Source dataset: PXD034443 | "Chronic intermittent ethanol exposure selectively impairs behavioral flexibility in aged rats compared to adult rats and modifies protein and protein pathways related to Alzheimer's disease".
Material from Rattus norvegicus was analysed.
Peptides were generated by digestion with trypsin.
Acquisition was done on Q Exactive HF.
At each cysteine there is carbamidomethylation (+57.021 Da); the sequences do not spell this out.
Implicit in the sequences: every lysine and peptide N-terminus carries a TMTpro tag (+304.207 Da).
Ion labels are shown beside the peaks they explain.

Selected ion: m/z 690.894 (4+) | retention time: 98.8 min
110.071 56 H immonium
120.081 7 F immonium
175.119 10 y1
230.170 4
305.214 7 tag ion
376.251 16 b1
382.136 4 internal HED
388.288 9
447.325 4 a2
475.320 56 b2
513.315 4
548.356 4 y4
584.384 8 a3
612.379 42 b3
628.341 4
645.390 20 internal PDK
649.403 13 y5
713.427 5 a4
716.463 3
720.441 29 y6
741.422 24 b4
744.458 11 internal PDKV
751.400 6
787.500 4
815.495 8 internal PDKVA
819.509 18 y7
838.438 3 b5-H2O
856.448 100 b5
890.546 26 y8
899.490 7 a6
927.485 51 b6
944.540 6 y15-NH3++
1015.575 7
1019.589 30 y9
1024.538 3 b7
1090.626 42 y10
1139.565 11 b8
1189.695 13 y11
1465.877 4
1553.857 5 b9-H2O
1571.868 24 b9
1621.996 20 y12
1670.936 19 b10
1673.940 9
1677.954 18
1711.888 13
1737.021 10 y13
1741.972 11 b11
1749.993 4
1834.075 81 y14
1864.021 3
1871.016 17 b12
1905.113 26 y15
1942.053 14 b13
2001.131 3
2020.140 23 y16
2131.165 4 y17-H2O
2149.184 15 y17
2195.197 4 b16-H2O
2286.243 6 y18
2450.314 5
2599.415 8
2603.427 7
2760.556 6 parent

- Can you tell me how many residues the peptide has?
  It contains 20 residues.

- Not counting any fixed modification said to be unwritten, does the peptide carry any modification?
  No reportable modification.

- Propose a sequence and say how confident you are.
  AVHEDAPDKVAEAVATFLIR
Assignment confidence: 99%

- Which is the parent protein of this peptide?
  Protein phosphatase methylesterase 1 (Ppme1, Q4FZT2), residues 350 to 369.

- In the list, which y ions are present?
  y1, y4, y5, y6, y7, y8, y9, y10, y11, y12, y13, y14, y15, y16, y17 and y18.

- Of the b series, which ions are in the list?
  b1, b2, b3, b4, b5, b6, b7, b8, b9, b10, b11, b12 and b13.